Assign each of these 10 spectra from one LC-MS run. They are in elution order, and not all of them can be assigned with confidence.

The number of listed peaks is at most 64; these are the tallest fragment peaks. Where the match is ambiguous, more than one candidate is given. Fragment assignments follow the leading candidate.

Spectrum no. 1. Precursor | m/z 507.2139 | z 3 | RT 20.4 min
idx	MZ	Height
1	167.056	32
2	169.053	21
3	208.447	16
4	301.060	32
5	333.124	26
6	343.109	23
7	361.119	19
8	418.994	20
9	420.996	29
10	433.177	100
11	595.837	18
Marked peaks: 433.18 (y3)
Rank 1: [TMT6plex]-TS[Phospho]EGRSC[Carbamidomethyl]YNH (long shot); or [TMT6plex]-TSEGRS[Phospho]C[Carbamidomethyl]YNH (long shot); or [TMT6plex]-TSEGRSC[Carbamidomethyl]Y[Phospho]NH (long shot); or [TMT6plex]-T[Phospho]SEGRSC[Carbamidomethyl]YNH (long shot)
The doubt is over which residue is modified.

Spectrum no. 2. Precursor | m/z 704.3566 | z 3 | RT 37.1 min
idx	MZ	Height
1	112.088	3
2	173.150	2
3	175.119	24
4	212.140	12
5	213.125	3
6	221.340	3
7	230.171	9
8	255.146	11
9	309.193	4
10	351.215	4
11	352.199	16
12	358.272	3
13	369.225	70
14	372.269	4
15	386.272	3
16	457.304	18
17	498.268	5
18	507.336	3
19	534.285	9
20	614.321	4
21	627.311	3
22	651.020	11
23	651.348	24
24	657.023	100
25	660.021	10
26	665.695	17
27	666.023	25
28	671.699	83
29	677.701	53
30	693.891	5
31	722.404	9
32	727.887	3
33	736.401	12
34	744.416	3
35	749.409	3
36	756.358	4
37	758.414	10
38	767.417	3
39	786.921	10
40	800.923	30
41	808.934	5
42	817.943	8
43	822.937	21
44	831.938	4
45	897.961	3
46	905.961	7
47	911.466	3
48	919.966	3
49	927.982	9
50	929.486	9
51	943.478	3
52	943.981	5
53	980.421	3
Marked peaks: 175.12 (y1), 369.23 (y3), 498.27 (y4), 627.31 (y5), 756.36 (y6), 386.27 (b1), 372.27 (b2(2+)), 255.15 (y2-17), 351.22 (y3-18), 352.20 (y3-17), 457.30 (b4-98(2+)), 693.89 (b8-98(2+)), 758.41 (b9-98(2+)), 822.94 (b10-98(2+)), 671.70 (prec-98(3+)), 112.09 (imm(R-17)), 230.17 (tag ion)
Rank 1: [TMT6plex]-RK[TMT6plex]TS[Phospho]QSEEEEPPR (likely); or [TMT6plex]-RK[TMT6plex]T[Phospho]SQSEEEEPPR (long shot)
The doubt is over which residue is modified.
Organism: Mus musculus

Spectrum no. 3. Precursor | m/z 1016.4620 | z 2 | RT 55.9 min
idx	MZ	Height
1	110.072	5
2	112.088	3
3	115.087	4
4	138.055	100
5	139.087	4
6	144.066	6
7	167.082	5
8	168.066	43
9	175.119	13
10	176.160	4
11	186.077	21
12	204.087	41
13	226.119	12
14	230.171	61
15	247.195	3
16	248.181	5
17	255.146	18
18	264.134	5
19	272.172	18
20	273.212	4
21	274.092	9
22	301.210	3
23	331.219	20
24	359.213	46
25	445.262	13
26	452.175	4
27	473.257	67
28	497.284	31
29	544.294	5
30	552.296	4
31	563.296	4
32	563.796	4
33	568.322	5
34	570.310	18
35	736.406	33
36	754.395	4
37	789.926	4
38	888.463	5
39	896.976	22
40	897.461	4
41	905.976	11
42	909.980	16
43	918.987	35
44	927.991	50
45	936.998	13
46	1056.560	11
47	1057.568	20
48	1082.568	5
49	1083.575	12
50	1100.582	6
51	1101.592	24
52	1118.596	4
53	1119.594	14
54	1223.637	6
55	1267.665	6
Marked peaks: 175.12 (y1), 272.17 (y2), 497.28 (y4), 568.32 (y5), 736.41 (y7), 359.21 (b1), 473.26 (b2), 570.31 (b3), 255.15 (y2-17), 1100.58 (y11-98), 552.30 (b3-18), 331.22 (a1), 445.26 (a2), 112.09 (imm(R-17)), 230.17 (tag ion)
Rank 1: [TMT6plex]-ENPPS[Phospho]PPTS[Phospho]PAAPQPR (likely); or [TMT6plex]-ENPPSPPT[Phospho]S[Phospho]PAAPQPR (long shot); or [TMT6plex]-ENPPS[Phospho]PPT[Phospho]SPAAPQPR (long shot)
The doubt is over which residue is modified.
Organism: Mus musculus

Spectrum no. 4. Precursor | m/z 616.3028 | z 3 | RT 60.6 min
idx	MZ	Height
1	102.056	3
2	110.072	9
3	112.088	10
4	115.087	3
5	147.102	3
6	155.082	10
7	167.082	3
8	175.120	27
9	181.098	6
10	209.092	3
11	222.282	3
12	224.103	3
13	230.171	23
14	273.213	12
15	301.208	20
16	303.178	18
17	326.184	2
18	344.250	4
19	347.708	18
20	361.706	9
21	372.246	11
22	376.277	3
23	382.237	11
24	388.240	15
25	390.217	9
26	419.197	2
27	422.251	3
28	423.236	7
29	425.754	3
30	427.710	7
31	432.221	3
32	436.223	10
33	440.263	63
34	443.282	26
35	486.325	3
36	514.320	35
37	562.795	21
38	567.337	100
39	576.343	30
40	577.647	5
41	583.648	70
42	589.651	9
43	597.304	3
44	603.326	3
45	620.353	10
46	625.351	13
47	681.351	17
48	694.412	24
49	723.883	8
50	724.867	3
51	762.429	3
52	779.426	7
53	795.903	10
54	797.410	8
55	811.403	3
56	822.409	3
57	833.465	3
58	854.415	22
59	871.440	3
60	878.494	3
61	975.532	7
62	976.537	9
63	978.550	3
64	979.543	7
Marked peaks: 175.12 (y1), 303.18 (y2), 432.22 (y3), 871.44 (y7), 436.22 (y7(2+)), 562.80 (y10(2+)), 301.21 (b1), 388.24 (b2), 854.42 (y7-17), 427.71 (y7-17(2+)), 597.30 (y11-98(2+)), 681.35 (y13-98(2+)), 724.87 (y14-98(2+)), 625.35 (b5-98), 779.43 (b7-98), 878.49 (b8-98), 723.88 (b13-98(2+)), 273.21 (a1), 583.65 (prec-98(3+)), 102.06 (imm(E)), 112.09 (imm(R-17)), 230.17 (tag ion)
Rank 1: [TMT6plex]-ASPAS[Phospho]PGVPGREEQR (very likely)
Bond coverage: 7 of 14 | Organism: Mus musculus | Order taken from the database: P3-S5, P6-V8, P9-E12

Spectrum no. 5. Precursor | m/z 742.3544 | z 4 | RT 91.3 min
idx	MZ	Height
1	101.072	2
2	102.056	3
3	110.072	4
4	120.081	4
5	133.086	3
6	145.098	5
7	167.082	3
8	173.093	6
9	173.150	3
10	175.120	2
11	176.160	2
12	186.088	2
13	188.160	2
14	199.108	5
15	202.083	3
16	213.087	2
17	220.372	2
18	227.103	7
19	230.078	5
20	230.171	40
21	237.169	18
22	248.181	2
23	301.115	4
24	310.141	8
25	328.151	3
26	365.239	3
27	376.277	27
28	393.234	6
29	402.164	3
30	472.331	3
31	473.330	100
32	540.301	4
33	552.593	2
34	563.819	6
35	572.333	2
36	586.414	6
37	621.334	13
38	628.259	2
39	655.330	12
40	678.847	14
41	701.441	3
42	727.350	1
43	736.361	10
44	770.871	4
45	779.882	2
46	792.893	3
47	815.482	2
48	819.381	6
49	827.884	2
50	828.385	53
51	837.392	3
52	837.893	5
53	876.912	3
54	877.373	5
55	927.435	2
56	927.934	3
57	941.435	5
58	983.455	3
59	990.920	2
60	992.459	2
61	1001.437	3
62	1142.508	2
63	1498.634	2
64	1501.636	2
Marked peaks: 376.28 (y1), 473.33 (y2), 237.17 (y2(2+)), 586.41 (y3), 701.44 (y4), 815.48 (y5), 393.23 (b1), 540.30 (b2), 655.33 (b3), 563.82 (b5(2+)), 621.33 (b6(2+)), 678.85 (b7(2+)), 736.36 (b8(2+)), 877.37 (b10(2+)), 727.35 (b8-18(2+)), 770.87 (b9-98(2+)), 828.39 (b10-98(2+)), 876.91 (b11-98(2+)), 941.44 (b12-98(2+)), 365.24 (a1), 145.10 (int. TA-28), 173.09 (int. TA), 186.09 (int. AN), 199.11 (int. PE-28), 202.08 (int. DN-28), 213.09 (int. DP), 227.10 (int. PE), 230.08 (int. DN), 301.12 (int. AND), 310.14 (int. PET-18), 328.15 (int. PET), 402.16 (int. TAND), 628.26 (int. PETAND), 102.06 (imm(E)), 120.08 (imm(F)), 230.17 (tag ion)
Rank 1: [TMT6plex]-YFDNK[TMT6plex]DDDS[Phospho]DPETANDLPK[TMT6plex] (near certain)
Bond coverage: 13 of 18 | Order taken from the database: N4-K5, S9-D10, P11-A14

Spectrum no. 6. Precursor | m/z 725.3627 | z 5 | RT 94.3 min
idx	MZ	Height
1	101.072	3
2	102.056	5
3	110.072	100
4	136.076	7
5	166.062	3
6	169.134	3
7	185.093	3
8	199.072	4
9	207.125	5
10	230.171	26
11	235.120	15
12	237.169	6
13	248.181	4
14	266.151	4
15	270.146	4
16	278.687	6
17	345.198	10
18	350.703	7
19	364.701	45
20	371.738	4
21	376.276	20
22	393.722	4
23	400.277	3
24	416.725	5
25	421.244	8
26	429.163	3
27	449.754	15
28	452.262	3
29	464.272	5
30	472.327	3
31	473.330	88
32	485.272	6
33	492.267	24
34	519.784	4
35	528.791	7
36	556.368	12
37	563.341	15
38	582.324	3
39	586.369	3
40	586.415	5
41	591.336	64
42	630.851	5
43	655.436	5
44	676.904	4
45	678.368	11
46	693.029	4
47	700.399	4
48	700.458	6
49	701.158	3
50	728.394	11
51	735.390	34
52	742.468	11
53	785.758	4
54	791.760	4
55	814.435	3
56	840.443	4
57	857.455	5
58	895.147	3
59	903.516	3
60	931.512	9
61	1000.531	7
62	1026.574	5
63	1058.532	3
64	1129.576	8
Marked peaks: 376.28 (y1), 473.33 (y2), 237.17 (y2(2+)), 586.42 (y3), 700.46 (y4), 345.20 (b1), 492.27 (b2), 591.34 (b3), 728.39 (b4), 364.70 (b4(2+)), 421.24 (b5(2+)), 449.75 (b6(2+)), 485.27 (b7(2+)), 1026.57 (y7-98), 582.32 (y8-98(2+)), 630.85 (y9-98(2+)), 1129.58 (y16-17(2+)), 519.78 (b8-98(2+)), 464.27 (a2), 563.34 (a3), 700.40 (a4), 207.13 (int. PH-28), 235.12 (int. PH), 101.07 (imm(Q)), 102.06 (imm(E)), 110.07 (imm(H)), 230.17 (tag ion)
Rank 1: [TMT6plex]-DFVHLGAS[Phospho]PDTNGK[TMT6plex]SSLPHS[Phospho]QENLPK[TMT6plex] (toss-up); or [TMT6plex]-DFVHLGASPDTNGK[TMT6plex]SS[Phospho]LPHS[Phospho]QENLPK[TMT6plex] (long shot); or [TMT6plex]-DFVHLGASPDTNGK[TMT6plex]S[Phospho]SLPHS[Phospho]QENLPK[TMT6plex] (long shot); or [TMT6plex]-DFVHLGASPDT[Phospho]NGK[TMT6plex]SSLPHS[Phospho]QENLPK[TMT6plex] (long shot)
The doubt is over which residue is modified.
Organism: Mus musculus

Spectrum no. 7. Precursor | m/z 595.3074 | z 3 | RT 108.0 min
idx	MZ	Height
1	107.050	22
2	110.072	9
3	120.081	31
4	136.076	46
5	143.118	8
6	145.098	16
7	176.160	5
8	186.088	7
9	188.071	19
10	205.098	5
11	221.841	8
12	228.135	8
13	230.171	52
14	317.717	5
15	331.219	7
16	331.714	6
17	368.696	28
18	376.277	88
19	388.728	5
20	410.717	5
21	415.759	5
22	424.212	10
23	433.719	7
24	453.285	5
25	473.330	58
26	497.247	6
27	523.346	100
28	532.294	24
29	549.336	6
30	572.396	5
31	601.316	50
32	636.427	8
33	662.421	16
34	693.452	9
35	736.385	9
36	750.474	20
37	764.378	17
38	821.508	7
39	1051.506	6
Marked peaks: 376.28 (y1), 523.35 (y2), 636.43 (y3), 693.45 (y4), 750.47 (y5), 821.51 (y6), 331.22 (b1), 532.29 (b3), 601.32 (b4-98), 764.38 (b5-98), 186.09 (int. AGG), 228.14 (int. GGL), 120.08 (imm(F)), 136.08 (imm(Y)), 230.17 (tag ion)
Rank 1: [TMT6plex]-TSNS[Phospho]YTAGGLFK[TMT6plex] (very likely)
Bond coverage: 8 of 11 | Organism: Mus musculus | Order taken from the database: S2-N3, S4-T6

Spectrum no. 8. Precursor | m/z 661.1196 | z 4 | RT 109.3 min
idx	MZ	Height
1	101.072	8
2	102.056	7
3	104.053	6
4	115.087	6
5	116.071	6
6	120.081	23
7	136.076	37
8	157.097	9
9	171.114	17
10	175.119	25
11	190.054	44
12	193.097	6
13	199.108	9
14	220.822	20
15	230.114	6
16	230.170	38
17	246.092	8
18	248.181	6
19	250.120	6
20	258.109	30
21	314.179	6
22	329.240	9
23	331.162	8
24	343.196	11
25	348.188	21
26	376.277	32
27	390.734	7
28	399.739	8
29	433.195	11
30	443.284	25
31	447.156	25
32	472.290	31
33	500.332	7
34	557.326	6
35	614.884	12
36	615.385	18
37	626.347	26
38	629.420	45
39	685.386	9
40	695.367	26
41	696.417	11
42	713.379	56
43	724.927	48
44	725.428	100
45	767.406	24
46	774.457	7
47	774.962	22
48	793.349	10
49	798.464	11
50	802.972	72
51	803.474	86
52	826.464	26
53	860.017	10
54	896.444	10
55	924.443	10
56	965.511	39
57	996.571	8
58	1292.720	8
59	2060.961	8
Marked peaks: 376.28 (y1), 629.42 (y4), 500.33 (y7(2+)), 614.88 (y9(2+)), 696.42 (y10(2+)), 724.93 (y11(2+)), 774.46 (y12(2+)), 802.97 (y13(2+)), 329.24 (b1), 443.28 (b2), 557.33 (b3), 924.44 (b6), 626.35 (b4-98), 713.38 (b5-98), 793.35 (b5-18), 826.46 (b6-98), 996.57 (b8-98), 896.44 (a6), 331.16 (int. TQT), 343.20 (int. QTL), 101.07 (imm(Q)), 136.08 (imm(Y)), 230.17 (tag ion), 615.39 (y9(2+) iso1), 803.47 (y13(2+) iso1)
Rank 1: [TMT6plex]-VNNS[Phospho]SLIGVGYTQTLRPGVK[TMT6plex] (likely); or [TMT6plex]-VNNSS[Phospho]LIGVGYTQTLRPGVK[TMT6plex] (long shot)
The doubt is over which residue is modified.
Organism: Mus musculus

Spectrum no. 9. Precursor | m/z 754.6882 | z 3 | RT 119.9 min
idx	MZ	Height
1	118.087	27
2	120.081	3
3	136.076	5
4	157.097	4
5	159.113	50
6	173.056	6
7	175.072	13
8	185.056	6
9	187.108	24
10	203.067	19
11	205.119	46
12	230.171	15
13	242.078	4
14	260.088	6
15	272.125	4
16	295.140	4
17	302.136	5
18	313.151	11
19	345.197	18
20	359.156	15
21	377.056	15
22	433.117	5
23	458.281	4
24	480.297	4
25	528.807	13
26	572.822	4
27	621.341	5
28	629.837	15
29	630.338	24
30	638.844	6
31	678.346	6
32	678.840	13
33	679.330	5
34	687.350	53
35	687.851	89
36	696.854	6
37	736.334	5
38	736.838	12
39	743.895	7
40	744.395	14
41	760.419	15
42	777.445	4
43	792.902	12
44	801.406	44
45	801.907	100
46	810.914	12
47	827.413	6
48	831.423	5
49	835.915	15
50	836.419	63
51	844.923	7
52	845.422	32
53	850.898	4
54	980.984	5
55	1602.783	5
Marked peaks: 118.09 (y1), 205.12 (y2), 345.20 (b1), 458.28 (b2), 621.34 (b3), 777.45 (b4), 736.33 (b10(2+)), 187.11 (y2-18), 302.14 (y3-18), 359.16 (y4-18), 760.42 (b4-17), 528.81 (b7-98(2+)), 629.84 (b9-98(2+)), 687.35 (b10-98(2+)), 743.90 (b11-98(2+)), 801.41 (b12-98(2+)), 844.92 (b13-98(2+)), 242.08 (int. GDS-18), 260.09 (int. GDS), 272.13 (int. VGD), 136.08 (imm(Y)), 230.17 (tag ion)
Rank 1: [TMT6plex]-DLYRPLS[Phospho]SDDLDSVGDSV (very likely); or [TMT6plex]-DLYRPLSS[Phospho]DDLDSVGDSV (long shot)
The doubt is over which residue is modified.
Bond coverage: 7 of 17 | Organism: Mus musculus | Order taken from the database: P5-D10, L11-D16

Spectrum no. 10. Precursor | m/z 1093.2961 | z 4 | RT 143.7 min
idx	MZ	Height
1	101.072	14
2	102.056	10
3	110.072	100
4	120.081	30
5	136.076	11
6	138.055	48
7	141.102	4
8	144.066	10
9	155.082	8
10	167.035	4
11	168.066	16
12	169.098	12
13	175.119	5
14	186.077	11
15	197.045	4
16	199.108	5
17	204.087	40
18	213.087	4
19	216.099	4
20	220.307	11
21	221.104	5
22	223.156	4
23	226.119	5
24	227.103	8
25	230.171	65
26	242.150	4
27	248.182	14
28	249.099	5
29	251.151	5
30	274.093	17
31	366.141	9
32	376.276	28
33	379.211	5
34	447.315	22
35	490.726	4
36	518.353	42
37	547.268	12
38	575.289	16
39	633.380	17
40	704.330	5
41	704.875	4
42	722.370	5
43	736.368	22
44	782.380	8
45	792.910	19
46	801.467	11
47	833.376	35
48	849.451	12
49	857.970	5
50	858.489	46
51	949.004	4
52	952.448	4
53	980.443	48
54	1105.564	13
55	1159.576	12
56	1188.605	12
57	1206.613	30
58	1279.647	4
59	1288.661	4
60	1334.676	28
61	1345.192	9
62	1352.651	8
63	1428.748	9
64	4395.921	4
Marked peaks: 376.28 (y1), 447.32 (y2), 518.35 (y3), 633.38 (y4), 801.47 (y6), 858.49 (y7), 1159.58 (y10), 1428.75 (y13), 1105.56 (y21(2+)), 575.29 (b3), 704.33 (b4), 833.38 (b5), 980.44 (b6), 1206.61 (b8), 1334.68 (b9), 736.37 (b10(2+)), 792.91 (b11(2+)), 849.45 (b12(2+)), 949.00 (b14(2+)), 1188.61 (b8-18), 952.45 (a6), 141.10 (int. AP-28), 155.08 (int. GP), 169.10 (int. AP), 216.10 (int. SGA), 223.16 (int. HL-28), 226.12 (int. GPA), 242.15 (int. IQ), 251.15 (int. HL), 379.21 (int. IQH), 101.07 (imm(Q)), 102.06 (imm(E)), 110.07 (imm(H)), 120.08 (imm(F)), 230.17 (tag ion)
Rank 1: [TMT6plex]-TEDEEFLIQHLLQAPS[Phospho]PPRTSGADGLVGEDGPADAAK[TMT6plex] (very likely)
Bond coverage: 19 of 36 | Organism: Mus musculus | Order taken from the database: T1-D3, Q13-A14, P15-S16, P17-D24, G25-V27, G28-D30, P32-A33

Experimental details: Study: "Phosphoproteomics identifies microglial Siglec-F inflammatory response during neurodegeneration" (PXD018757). The sample comes from Mus musculus. Protein cleavage by trypsin. Fragmentation technique: HCD.